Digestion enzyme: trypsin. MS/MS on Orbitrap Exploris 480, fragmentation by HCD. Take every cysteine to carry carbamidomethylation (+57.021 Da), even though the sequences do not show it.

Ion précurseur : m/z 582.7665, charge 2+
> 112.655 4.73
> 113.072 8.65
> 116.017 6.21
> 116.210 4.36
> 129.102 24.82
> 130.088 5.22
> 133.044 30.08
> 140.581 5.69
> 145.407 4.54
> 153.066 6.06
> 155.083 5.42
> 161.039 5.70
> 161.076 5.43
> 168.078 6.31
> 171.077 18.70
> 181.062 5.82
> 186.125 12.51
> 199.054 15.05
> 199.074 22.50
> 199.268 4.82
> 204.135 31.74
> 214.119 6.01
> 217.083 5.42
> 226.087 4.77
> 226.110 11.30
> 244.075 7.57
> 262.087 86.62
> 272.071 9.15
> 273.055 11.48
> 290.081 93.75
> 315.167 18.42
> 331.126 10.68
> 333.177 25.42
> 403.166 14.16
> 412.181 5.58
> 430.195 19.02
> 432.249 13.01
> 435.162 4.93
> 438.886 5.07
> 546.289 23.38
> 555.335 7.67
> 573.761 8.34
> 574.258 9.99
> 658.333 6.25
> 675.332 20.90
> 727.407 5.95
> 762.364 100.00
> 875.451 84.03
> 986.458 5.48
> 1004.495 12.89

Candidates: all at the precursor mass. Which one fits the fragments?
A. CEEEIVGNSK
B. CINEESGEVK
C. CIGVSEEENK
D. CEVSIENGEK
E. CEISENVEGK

Option E. Per candidate, the matched b and y ions number 3 for A, 2 for B, 1 for C, 4 for D and 10 for E.

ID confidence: 0.99
Peak labels: y1-H2O at 129.102, y1-NH3 at 130.088, a1 at 133.044, y2-H2O at 186.125, int(SE-H2O) at 199.074, y2 at 204.135, int(NV) at 214.119, int(SE) at 217.083, a2 at 262.087, b2-H2O at 272.071, b2 at 290.081, y3-H2O at 315.167, int(SEN) at 331.126, y3 at 333.177, b3 at 403.166, int(SENV) at 430.195, y4 at 432.249, y5 at 546.289, prec-H2O^2 at 573.761, prec-NH3^2 at 574.258, y6 at 675.332, y7 at 762.364, y8 at 875.451, y9 at 1004.495